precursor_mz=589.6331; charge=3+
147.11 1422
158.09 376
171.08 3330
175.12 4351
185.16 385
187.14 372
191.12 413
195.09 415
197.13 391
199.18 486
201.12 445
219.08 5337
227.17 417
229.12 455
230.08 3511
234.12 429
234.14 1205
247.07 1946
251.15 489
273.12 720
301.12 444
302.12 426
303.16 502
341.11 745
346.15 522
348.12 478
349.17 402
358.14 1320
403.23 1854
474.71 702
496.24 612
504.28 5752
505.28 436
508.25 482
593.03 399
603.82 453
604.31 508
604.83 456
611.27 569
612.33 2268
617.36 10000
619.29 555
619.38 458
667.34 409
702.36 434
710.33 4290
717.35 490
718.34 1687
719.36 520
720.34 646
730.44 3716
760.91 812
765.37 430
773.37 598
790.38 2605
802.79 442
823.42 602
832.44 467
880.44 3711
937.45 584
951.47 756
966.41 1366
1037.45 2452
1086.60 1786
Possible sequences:
1) DMTPVHGNNAILTIDR (confidence 99%)
Monoisotopic mass: 1765.8781 Da | From protein: Penicillin-binding protein (Bd2460, Q6MKD9) | Protein's organism: Bdellovibrio bacteriovorus | Measured neutral mass: 1765.877 Da | Residues the ladder does not order: D1-M2, P4-V5, G7-N9, I14-D15
Annotated peaks:
158.09,y1-NH3+
175.12,y1+
195.09,int. HG
197.13,int. PV
199.18,int. IL-CO
201.12,int. ID-CO
219.08,a2+
227.17,int. IL
229.12,int. ID
247.07,b2+
273.12,y2-NH3+
348.12,b3+
403.23,y3+
474.71,b9-H2O++
504.28,y4+
603.82,y11-NH3++
612.33,y11++
617.36,y5+
730.44,y6+
760.91,y14++
966.41,b9+
1037.45,b10+
1086.60,y10+

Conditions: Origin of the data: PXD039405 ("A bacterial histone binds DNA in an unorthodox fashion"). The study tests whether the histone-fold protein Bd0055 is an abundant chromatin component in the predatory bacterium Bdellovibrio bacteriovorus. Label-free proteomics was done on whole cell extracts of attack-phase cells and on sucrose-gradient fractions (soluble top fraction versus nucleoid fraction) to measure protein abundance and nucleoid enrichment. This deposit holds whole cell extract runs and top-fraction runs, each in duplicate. The sample: organism: Bdellovibrio bacteriovorus; material: cells; extract: whole cell extract; method: Q Exactive, HCD, 120 min gradient. Proteins were proteolysed with trypsin. Tandem mass spectra were obtained by HCD.